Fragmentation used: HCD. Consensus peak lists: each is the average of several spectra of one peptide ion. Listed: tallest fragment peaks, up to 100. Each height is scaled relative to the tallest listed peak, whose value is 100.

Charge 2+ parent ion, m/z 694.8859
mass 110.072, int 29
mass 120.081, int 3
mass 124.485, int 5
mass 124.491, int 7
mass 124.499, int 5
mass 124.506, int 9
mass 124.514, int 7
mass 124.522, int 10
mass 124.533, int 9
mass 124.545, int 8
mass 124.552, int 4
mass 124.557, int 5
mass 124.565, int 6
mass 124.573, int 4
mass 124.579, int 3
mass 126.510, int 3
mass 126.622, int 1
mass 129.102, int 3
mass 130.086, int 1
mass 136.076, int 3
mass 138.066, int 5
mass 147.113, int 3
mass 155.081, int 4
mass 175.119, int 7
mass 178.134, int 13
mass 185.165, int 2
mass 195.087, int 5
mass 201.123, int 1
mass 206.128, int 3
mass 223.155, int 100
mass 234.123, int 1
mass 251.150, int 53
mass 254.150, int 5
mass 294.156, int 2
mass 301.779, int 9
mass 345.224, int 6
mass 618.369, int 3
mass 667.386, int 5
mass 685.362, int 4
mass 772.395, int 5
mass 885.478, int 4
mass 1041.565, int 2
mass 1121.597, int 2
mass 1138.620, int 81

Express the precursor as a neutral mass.
1387.757 Da = 2 × (m/z − 1.00728).

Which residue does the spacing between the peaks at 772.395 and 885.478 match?
Observed 113.083, residue mass 113.084, matched to leucine or isoleucine (L/I).

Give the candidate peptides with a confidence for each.
- HIPGVLSPQDVAR (0.99)

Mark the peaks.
{"imm(H)": 110.072, "int(PG)": 155.081, "y1": 175.119, "int(LS)": 201.123, "a2": 223.155, "b2": 251.150, "int(PGV)": 254.150, "y3": 345.224, "y6": 685.362, "y7": 772.395, "y8": 885.478, "y10": 1041.565, "y11-NH3": 1121.597, "y11": 1138.620}

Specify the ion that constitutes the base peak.
The ion at m/z 223.155 is a2, corresponding to the first 2 residues (HI), charge 1+, minus CO.

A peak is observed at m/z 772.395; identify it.
The ion y7 gives the peak at m/z 772.395; it corresponds to the last 7 residues (SPQDVAR), charge 1+.

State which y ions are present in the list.
y1, y3, y6, y7, y8, y10 and y11.